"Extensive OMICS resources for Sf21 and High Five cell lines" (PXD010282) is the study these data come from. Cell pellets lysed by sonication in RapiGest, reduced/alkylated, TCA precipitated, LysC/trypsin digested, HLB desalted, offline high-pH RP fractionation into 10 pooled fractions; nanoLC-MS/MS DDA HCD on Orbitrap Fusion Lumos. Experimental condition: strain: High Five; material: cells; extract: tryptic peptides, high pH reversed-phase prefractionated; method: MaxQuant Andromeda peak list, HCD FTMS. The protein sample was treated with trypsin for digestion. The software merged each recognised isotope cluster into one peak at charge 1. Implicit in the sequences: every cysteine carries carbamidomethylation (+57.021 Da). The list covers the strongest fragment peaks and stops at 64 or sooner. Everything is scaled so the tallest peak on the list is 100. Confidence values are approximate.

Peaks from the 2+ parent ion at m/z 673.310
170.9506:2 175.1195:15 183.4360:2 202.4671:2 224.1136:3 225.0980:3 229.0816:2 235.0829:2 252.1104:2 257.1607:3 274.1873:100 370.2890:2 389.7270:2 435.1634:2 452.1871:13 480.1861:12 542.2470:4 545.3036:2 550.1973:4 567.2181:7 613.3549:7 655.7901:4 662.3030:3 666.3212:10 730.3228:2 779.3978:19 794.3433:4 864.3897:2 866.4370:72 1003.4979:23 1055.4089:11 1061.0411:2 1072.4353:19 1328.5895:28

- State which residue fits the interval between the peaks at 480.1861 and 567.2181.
  For a gap of 87.0320, the match is serine (S), with residue mass 87.0320.

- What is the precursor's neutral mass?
  Computed: 1344.605 Da. Method: (m/z − 1.00728) × 2.

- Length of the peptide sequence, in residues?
  It contains 11 residues.

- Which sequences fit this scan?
  - (ac)-ADNHSLNYDVR - firm, 99%

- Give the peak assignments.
  - y1+ +R, 175.1195
- y2+ +V, 274.1873
- y5+ +NYD, 666.3212
- y6+ +L, 779.3978
- y7+ +S, 866.4370
- y8+ +H, 1003.4979
- b2+ +(ac)-AD, 229.0816
- b4+ +NH, 480.1861
- b5+ +S, 567.2181
- b7+ +LN, 794.3433
- b9+ +YD, 1072.4353
- y2-NH3+, 257.1607
- b9-NH3+, 1055.4089
- a4+, 452.1871
- int NH-CO, 224.1136
- int HS, 225.0980
- int NH, 252.1104

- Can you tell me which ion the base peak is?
  Ion y2+ is the peak at m/z 274.1873: the last 2 residues (VR), charge 1+.

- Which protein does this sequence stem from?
  Ell-associated factor Eaf (LOC113497461, A0A7E5VWW3, Trichoplusia ni), residues 2 to 12.

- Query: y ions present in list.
  y1, y2, y5, y6, y7 and y8.